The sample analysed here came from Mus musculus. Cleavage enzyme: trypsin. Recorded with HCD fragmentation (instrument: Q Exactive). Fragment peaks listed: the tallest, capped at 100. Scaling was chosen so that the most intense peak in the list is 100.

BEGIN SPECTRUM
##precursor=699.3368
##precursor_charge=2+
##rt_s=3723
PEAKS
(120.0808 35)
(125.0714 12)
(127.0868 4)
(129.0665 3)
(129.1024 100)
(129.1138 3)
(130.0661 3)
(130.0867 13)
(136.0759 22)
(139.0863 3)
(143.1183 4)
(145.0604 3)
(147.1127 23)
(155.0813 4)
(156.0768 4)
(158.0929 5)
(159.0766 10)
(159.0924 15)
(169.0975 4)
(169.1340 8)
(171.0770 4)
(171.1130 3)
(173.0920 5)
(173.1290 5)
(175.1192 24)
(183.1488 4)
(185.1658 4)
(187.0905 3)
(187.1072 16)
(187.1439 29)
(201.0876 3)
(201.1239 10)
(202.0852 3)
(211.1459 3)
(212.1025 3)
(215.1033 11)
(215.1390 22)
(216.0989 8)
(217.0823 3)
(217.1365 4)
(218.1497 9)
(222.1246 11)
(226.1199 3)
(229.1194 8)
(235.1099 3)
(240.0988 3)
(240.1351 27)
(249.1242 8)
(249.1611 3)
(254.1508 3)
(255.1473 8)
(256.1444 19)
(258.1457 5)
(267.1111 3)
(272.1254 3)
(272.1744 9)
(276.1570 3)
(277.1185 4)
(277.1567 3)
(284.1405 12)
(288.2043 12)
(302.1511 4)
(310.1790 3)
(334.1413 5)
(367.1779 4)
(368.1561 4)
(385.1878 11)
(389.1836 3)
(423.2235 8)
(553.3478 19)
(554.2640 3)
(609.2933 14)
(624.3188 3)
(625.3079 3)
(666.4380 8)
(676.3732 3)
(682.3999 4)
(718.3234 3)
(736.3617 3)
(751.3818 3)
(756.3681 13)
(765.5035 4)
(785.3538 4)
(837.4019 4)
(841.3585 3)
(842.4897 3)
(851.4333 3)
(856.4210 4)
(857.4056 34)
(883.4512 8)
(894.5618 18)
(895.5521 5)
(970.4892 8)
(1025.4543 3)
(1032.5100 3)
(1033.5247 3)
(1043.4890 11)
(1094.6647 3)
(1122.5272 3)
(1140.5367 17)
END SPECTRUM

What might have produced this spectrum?
1. EKPWTFGQ[Deamidated]FEK: 98%

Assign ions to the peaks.
120.0808,immonium F
129.1024,y1-H2O
130.0867,y1-NH3
147.1127,y1
159.0924,immonium W
240.1351,b2-H2O
258.1457,b2
276.1570,y2
334.1413,internal FGQ[Deamidated]
367.1779,internal PWT-H2O
385.1878,internal PWT
423.2235,y3
609.2933,y5
624.3188,b5-H2O
625.3079,b5-NH3
718.3234,internal PWTFGQ[Deamidated]
756.3681,y6
857.4056,y7
1043.4890,y8
1122.5272,b9
1140.5367,y9

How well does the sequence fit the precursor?
Calc. m/z 699.3404, error -5.2 ppm.

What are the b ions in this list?
b2 and b9.

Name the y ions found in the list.
y1, y2, y3, y5, y6, y7, y8 and y9.